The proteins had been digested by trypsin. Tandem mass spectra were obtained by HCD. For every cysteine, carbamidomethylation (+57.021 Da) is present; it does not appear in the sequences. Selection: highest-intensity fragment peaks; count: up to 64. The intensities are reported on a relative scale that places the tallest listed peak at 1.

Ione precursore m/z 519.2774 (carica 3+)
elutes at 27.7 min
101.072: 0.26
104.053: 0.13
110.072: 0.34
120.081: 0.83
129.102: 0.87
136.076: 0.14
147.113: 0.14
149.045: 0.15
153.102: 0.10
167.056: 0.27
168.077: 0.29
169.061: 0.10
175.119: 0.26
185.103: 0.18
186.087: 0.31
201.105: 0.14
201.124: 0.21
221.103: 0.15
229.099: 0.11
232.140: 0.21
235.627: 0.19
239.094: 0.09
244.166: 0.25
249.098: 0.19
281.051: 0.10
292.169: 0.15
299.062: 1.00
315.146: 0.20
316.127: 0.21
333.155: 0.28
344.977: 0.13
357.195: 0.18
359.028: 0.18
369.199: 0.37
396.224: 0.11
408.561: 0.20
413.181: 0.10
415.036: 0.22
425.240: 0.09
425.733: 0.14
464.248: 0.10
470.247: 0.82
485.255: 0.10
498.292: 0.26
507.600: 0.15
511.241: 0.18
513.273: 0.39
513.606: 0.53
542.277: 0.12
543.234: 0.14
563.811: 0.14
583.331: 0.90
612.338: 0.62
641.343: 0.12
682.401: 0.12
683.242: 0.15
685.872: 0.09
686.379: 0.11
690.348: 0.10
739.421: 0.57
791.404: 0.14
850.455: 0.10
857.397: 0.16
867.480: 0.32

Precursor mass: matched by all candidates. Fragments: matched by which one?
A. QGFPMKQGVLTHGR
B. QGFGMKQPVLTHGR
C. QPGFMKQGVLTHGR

A, peptide QGFPMKQGVLTHGR.

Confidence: 0.99
Interpreted peaks: 101.072 (a1), 104.053 (immonium M), 110.072 (immonium H), 120.081 (immonium F), 168.077 (b2-H2O), 169.061 (b2-NH3), 175.119 (y1), 185.103 (y3++), 186.087 (b2), 201.105 (PM-CO internal), 229.099 (PM internal), 232.140 (y2), 235.627 (y4++), 292.169 (y5++), 315.146 (b3-H2O), 316.127 (b3-NH3), 333.155 (b3), 357.195 (PMK internal), 369.199 (y3), 408.561 (y11+++), 413.181 (b4-NH3), 425.240 (y8-H2O++), 425.733 (y8-NH3++), 470.247 (y4), 485.255 (PMKQ internal), 498.292 (y9++), 513.273 (precursor-H2O+++), 513.606 (precursor-NH3+++), 542.277 (PMKQG internal), 543.234 (b5-H2O), 563.811 (y10++), 583.331 (y5), 612.338 (y11++), 641.343 (PMKQGV internal), 682.401 (y6), 685.872 (y12++), 686.379 (y12++ M+1), 739.421 (y7), 850.455 (y8-NH3), 857.397 (b8-NH3), 867.480 (y8)